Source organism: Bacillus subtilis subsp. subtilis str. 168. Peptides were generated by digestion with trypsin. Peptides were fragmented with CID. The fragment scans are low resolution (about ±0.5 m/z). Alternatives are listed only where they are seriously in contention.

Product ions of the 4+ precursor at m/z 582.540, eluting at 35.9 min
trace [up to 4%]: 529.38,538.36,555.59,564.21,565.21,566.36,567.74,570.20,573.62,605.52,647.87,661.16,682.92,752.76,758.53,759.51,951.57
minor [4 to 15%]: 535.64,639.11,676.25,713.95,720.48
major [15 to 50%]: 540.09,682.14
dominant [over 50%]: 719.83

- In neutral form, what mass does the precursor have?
  It comes to 2326.131 Da, via (m/z − 1.00728) × 4.

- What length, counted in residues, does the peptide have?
  Peptide length = 19 residues.

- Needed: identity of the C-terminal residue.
  Arginine (R)

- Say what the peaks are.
  567.74 -> y13^3+, 605.52 -> y14^3+, 639.11 -> y15^3+ or y10-H2O^2+, 647.87 -> y10^2+, 682.14 -> y16^3+, 713.95 -> y17-H2O^3+, 719.83 -> b12^2+ or y17^3+, 752.76 -> y18^3+

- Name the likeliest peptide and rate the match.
  AVIETLDKYYNQYNSNVHR, probability 99%